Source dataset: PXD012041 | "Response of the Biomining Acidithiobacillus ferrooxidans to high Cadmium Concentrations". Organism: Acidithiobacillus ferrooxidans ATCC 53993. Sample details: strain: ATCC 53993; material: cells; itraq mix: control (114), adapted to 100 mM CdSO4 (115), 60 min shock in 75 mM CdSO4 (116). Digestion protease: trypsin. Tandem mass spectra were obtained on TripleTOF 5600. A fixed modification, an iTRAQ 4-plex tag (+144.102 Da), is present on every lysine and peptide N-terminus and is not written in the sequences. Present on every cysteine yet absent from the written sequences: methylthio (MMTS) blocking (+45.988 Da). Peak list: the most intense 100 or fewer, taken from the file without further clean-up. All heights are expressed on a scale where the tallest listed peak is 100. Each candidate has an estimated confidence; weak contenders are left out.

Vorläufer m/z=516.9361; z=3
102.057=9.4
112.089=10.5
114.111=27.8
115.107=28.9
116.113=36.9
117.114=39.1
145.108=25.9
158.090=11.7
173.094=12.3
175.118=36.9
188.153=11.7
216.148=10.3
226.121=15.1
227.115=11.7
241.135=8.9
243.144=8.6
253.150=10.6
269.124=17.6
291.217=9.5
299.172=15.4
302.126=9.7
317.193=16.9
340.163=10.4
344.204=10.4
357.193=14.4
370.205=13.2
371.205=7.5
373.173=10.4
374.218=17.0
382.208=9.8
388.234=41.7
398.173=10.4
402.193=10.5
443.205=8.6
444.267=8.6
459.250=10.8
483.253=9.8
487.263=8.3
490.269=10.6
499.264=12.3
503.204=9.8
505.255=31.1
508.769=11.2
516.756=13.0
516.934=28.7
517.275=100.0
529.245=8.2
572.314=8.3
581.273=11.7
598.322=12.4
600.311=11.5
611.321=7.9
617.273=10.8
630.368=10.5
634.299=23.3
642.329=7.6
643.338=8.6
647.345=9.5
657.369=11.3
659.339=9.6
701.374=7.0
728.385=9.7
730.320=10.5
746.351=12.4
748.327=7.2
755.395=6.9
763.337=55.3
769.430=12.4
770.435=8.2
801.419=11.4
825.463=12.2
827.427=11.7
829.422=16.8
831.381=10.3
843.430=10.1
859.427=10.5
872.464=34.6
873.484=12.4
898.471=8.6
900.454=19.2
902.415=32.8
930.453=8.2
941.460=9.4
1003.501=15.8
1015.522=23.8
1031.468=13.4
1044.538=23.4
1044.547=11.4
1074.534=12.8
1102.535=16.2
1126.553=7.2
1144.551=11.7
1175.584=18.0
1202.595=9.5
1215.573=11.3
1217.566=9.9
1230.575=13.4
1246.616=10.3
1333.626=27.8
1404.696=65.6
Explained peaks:
y6: 763.337
b3: 388.234
reporter: 117.114
reporter: 116.113
y1: 175.118
y7-NH3: 902.415
y4: 505.255
reporter: 115.107
precursor+++: 516.934
reporter: 114.111
y11: 1333.626
intact tag: 145.108
y5: 634.299
b9: 1175.584
y3: 374.218
b2: 317.193
y3-NH3: 357.193
b6-NH3: 769.430
b4-H2O: 499.264
a1: 188.153
y9-NH3: 1144.551
y1-NH3: 158.090
b8: 1044.547
y10-NH3: 1215.573
y5-NH3: 617.273
b5: 630.368
y6-H2O++: 373.173
b10: 1246.616
b1: 216.148
b7-NH3: 898.471
b6-NH3 isotope: 770.435
Sequences that fit:
* ATAELREEMAQR, probability 99%
Mods: only the fixed ones
Theoretical neutral mass: 1547.7848 Da
Intensity explained: 41%
Protein match: FAD-dependent thymidylate synthase (thyX, A0A2W1K5Z5)
Residues: 7-18
Residues the ladder does not order: E4-L5